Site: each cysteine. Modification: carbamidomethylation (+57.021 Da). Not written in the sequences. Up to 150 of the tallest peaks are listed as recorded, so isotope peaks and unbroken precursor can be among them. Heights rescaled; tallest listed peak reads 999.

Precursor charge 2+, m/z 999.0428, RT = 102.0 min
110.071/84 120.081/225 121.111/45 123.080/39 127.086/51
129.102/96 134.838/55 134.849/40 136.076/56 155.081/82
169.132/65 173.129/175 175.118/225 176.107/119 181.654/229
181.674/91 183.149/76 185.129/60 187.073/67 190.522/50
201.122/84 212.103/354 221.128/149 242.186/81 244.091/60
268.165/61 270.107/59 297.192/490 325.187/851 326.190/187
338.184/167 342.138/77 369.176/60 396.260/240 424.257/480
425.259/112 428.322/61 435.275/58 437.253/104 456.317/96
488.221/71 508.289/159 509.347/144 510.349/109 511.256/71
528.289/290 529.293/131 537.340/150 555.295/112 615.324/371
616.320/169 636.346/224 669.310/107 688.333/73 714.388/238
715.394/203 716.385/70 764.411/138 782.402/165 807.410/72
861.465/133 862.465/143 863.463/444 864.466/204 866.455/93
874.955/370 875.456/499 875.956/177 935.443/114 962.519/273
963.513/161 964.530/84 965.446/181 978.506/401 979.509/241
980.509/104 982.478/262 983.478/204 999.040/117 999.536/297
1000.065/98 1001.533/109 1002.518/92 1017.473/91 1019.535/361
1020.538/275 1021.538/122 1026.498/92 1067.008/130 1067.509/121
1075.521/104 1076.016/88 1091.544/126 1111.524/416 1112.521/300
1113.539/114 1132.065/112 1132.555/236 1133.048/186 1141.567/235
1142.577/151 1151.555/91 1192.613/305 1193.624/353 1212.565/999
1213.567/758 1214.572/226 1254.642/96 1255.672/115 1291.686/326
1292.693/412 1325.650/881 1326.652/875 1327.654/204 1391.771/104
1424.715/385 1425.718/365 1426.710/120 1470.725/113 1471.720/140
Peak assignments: y9 978.506, y10 +Y 1141.567, y11 +I 1254.642, y13 +SE 1470.725, b2 +KL 242.186, b4 +TI 456.317, y1-H2O 129.102, b5-H2O 509.347, b14-H2O^2 764.411, a4 428.322, parent^2 999.040, immonium F 120.081, immonium Y 136.076, y9 13C 979.509, y9 13C2 980.509, y10 13C 1142.577, y13 13C 1471.720
Likeliest peptide: KLTIASEIYPVLCGSAFK
Chance of being right: 0.90
Mods: only the fixed ones
Molecular formula: C92H149N21O26S
Monoisotopic mass: 1996.0703 Da
Error: +0.4 ppm
Residues the ladder does not order: K1-L2, T3-I4, S6-E7, P10-K18

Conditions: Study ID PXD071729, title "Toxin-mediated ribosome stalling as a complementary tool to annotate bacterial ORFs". The sample analysed here came from Mycobacterium tuberculosis H37Rv. Protease used: trypsin. Data acquired on Orbitrap Eclipse.